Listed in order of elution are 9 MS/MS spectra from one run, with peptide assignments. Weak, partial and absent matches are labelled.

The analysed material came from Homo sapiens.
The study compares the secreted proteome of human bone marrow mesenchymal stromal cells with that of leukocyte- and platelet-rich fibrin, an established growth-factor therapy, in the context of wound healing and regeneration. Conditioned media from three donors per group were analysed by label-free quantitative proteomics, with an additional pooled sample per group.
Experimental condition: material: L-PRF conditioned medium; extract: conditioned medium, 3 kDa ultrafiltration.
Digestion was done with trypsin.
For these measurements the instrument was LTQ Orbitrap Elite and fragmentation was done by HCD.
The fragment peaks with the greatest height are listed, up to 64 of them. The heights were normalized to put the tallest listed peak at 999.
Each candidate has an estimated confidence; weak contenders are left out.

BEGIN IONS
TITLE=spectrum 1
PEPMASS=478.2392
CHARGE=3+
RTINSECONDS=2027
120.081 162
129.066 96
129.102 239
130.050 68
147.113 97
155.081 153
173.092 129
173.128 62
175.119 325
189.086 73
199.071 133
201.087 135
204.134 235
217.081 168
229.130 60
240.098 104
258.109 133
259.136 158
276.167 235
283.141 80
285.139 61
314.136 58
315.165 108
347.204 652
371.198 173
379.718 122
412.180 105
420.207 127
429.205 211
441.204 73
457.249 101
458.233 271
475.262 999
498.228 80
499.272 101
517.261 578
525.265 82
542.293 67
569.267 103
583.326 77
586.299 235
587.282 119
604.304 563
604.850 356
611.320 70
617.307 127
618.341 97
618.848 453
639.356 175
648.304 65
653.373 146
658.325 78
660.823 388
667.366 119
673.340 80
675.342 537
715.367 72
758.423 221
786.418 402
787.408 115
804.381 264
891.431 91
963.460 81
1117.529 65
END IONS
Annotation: 175.119 y1, 276.167 y2, 347.204 y3, 475.262 y4, 604.304 y5, 675.342 y6, 804.381 y7, 429.205 b3, 542.293 b4, 315.165 b5^2, 457.249 y4-H2O, 458.233 y4-NH3, 229.130 y4-H2O^2, 586.299 y5-H2O, 587.282 y5-NH3, 283.141 b2-NH3, 412.180 b3-NH3, 525.265 b4-NH3, 611.320 b5-H2O, 155.081 int AT-H2O, 173.092 int AT, 189.086 int SE-CO, 199.071 int SE-H2O, 201.087 int EA, 217.081 int SE, 240.098 int QE-H2O, 258.109 int QE
Proposed peptides:
1. [Carbamyl]-KQELSEAEQATR	good
Precursor error: +0.3 ppm; Organism: Homo sapiens; Stretches of unproven order: K1-E3

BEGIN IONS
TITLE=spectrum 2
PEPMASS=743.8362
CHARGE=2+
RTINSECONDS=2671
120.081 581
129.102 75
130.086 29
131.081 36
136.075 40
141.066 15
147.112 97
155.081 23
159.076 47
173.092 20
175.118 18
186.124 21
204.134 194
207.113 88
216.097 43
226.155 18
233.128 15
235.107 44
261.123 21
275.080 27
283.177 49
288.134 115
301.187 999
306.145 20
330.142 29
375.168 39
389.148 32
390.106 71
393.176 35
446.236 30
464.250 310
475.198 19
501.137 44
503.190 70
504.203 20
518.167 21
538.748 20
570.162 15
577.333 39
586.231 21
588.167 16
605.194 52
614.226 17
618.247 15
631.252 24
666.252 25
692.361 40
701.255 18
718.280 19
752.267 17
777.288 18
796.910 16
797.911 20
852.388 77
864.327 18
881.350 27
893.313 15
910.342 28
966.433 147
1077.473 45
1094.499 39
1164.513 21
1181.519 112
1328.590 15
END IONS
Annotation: 147.112 y1, 204.134 y2, 301.187 y3, 464.250 y4, 577.333 y5, 692.361 y6, 852.388 y7, 966.433 y8, 1094.499 y9, 1181.519 y10, 1328.590 y11, 159.076 b2, 306.145 b3, 393.176 b4, 910.342 b8, 129.102 y1-H2O, 130.086 y1-NH3, 186.124 y2-H2O, 283.177 y3-H2O, 446.236 y4-H2O, 1077.473 y9-NH3, 538.748 y9-H2O^2, 141.066 b2-H2O, 288.134 b3-H2O, 375.168 b4-H2O, 504.203 b5-NH3, 618.247 b6-NH3, 893.313 b8-NH3, 131.081 a2, 155.081 int PG, 207.113 int SF-CO, 216.097 int SQ, 233.128 int YP-CO, 235.107 int SF, 261.123 int YP, 275.080 int NC[Carbamidomethyl], 330.142 int SQN, 389.148 int C[Carbamidomethyl]DI, 390.106 int NC[Carbamidomethyl]D, 503.190 int NC[Carbamidomethyl]DI, 518.167 int QNC[Carbamidomethyl]D, 120.081 imm F, 136.075 imm Y
Proposed peptides:
1. ASFSQNC[Carbamidomethyl]DIYPGK	firm
Precursor error: +1.4 ppm; Organism: Homo sapiens; Stretches of unproven order: A1-S2

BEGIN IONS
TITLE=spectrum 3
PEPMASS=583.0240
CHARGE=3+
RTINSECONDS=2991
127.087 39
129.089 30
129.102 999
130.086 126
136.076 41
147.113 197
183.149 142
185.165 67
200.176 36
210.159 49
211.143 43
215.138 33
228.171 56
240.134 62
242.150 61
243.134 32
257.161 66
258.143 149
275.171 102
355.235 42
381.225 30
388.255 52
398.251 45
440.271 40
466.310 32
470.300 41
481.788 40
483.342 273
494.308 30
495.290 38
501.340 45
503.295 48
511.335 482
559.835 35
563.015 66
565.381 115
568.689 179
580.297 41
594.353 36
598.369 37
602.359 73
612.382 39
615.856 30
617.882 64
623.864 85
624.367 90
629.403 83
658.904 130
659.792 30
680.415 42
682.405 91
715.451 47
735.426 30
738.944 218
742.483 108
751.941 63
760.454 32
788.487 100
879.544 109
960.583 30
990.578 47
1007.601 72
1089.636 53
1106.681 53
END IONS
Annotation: 147.113 y1, 275.171 y2, 388.255 y3, 501.340 y4, 629.403 y5, 742.483 y6, 879.544 y7, 440.271 y7^2, 1007.601 y8, 1106.681 y9, 760.454 y12^2, 228.171 b2, 470.300 b4, 503.295 b8^2, 559.835 b9^2, 623.864 b10^2, 680.415 b11^2, 129.102 y1-H2O, 130.086 y1-NH3, 257.161 y2-H2O, 258.143 y2-NH3, 612.382 y5-NH3, 990.578 y8-NH3, 1089.636 y9-NH3, 751.941 y12-NH3^2, 210.159 b2-H2O, 211.143 b2-NH3, 624.367 b5-NH3, 200.176 a2, 355.235 int IQL
Proposed peptides:
1. KVIEK[Carbamyl]VQHIQLLQK	fair
2. [Carbamyl]-KVIEKVQHIQLLQK	speculative
The peaks do not settle the modification site.
Organism: Homo sapiens

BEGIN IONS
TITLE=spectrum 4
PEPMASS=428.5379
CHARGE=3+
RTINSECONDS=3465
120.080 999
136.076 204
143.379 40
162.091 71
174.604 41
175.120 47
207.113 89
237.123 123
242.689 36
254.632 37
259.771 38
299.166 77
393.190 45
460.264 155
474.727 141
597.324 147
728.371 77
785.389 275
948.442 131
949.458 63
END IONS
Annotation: 175.120 y1, 460.264 y3, 597.324 y4, 299.166 y4^2, 728.371 y5, 207.113 a2, 120.080 imm F, 136.076 imm Y
Proposed peptides:
1. FSSYAMHWVR	good
Precursor error: +0.1 ppm; Stretches of unproven order: F1-A5, W8-V9

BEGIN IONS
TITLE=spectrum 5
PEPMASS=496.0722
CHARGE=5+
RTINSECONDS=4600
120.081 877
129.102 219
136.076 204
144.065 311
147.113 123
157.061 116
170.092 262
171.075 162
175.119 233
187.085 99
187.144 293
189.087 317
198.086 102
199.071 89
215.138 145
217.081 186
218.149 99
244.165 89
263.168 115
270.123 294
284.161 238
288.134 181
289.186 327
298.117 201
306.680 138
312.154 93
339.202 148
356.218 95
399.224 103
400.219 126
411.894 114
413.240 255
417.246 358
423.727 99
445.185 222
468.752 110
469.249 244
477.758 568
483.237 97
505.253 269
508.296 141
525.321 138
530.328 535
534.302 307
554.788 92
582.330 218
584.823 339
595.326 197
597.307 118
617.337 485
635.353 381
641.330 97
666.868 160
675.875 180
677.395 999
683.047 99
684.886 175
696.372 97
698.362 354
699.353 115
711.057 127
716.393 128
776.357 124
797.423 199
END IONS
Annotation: none
Proposed peptides: not identified

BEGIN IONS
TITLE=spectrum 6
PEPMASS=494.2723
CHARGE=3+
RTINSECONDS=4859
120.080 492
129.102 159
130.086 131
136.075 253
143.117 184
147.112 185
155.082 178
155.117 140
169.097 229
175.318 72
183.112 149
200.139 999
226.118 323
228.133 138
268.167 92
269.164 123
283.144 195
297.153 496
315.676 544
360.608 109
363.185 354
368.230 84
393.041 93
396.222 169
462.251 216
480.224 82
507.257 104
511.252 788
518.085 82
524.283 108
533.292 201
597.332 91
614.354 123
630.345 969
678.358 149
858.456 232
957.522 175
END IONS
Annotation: 147.112 y1, 363.185 y3, 462.251 y4, 533.292 y5, 630.345 y6, 315.676 y6^2, 858.456 y8, 957.522 y9, 228.133 b2, 524.283 b6, 129.102 y1-H2O, 130.086 y1-NH3, 507.257 b6-NH3, 200.139 a2, 155.082 int PG, 169.097 int PA, 226.118 int PGA, 268.167 int LPG, 297.153 int PGAA, 396.222 int PGAAV, 511.252 int PGAAVD
Proposed peptides:
1. NLPGAAVDLPAVSEK	firm
Precursor error: +1.2 ppm; Organism: Homo sapiens; Stretches of unproven order: N1-L2, P3-A6, D8-L9, S13-E14

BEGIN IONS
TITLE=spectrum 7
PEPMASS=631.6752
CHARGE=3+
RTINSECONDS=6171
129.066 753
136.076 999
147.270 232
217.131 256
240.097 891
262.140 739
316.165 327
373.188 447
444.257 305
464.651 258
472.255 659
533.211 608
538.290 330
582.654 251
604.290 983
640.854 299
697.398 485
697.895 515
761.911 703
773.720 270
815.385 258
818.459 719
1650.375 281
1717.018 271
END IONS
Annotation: 262.140 y2, 538.290 y4, 815.385 y6, 640.854 y10^2, 697.398 y11^2, 761.911 y12^2, 818.459 y13^2, 240.097 b2-H2O, 136.076 imm Y, 697.895 y11^2 13C
Proposed peptides:
1. EQLELRPVLYNYLDK	firm
Precursor error: -0.3 ppm; Stretches of unproven order: E1-Q2, R6-L9, Y10-N11, Y12-L13, D14-K15

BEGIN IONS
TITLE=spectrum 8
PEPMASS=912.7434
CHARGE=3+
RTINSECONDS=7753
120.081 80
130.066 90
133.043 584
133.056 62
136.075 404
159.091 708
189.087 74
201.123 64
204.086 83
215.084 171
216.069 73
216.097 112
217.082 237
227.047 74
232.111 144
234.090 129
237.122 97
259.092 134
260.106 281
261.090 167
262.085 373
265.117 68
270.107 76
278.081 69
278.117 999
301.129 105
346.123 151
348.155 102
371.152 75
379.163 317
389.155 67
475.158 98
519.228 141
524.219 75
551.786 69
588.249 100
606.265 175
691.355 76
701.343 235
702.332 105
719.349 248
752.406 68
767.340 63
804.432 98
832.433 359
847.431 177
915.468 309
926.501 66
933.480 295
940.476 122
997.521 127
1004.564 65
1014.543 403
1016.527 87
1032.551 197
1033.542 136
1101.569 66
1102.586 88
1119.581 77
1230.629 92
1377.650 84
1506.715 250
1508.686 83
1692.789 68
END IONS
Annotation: 278.117 y2, 379.163 y3, 606.265 b5, 719.349 b6, 832.433 b7, 933.480 b8, 1032.551 b9, 1119.581 b10, 1506.715 b13, 1692.789 b14, 260.106 y2-H2O, 524.219 y4-H2O, 588.249 b5-H2O, 701.343 b6-H2O, 915.468 b8-H2O, 1014.543 b9-H2O, 1101.569 b10-H2O, 691.355 a6, 189.087 int SE-CO, 201.123 int SI, 216.097 int NT, 217.082 int SE, 234.090 int TC[Carbamidomethyl]-CO, 237.122 int TY-CO, 259.092 int EE, 262.085 int TC[Carbamidomethyl], 265.117 int TY, 301.129 int WN, 346.123 int SEE, 120.081 imm F, 133.043 imm C(cam), 136.075 imm Y, 159.091 imm W
Proposed peptides:
1. YFAHSILTVSEEEWNTGETYTC[Carbamidomethyl]V	firm
Precursor error: +0.8 ppm; Organism: Homo sapiens; Stretches of unproven order: Y1-S5, N15-Y20, C22-V23

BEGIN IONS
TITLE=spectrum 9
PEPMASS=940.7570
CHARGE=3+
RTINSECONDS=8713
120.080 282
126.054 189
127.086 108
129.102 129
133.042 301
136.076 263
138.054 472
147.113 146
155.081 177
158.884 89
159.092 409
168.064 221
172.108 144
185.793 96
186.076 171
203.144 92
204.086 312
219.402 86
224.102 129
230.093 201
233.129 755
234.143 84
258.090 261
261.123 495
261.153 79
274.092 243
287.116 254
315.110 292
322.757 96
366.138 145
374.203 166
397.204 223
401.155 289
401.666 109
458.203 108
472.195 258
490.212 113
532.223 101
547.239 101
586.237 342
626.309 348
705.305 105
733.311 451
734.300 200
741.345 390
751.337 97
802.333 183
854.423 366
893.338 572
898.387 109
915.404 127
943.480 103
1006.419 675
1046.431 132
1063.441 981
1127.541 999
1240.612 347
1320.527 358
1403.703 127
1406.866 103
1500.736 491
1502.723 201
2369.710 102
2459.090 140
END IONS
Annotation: 147.113 y1, 234.143 y2, 397.204 y3, 626.309 y5, 741.345 y6, 854.423 y7, 1127.541 y9, 1240.612 y10, 1403.703 y11, 1500.736 y12, 401.155 b3, 472.195 b4, 586.237 b5, 733.311 b6, 893.338 b7, 1006.419 b8, 1063.441 b9, 532.223 b9^2, 1320.527 b11, 129.102 y1-H2O, 1046.431 b9-NH3, 705.305 a6, 127.086 int GP-CO, 155.081 int GP, 233.129 int PY-CO, 258.090 int PC[Carbamidomethyl], 261.123 int PY, 315.110 int GPC[Carbamidomethyl], 120.080 imm F, 133.042 imm C(cam), 136.076 imm Y, 159.092 imm W
Proposed peptides:
1. [Carbamyl]-GYHANFC[Carbamidomethyl]LGPC[Carbamidomethyl]PYIWSLDTQYSK	fair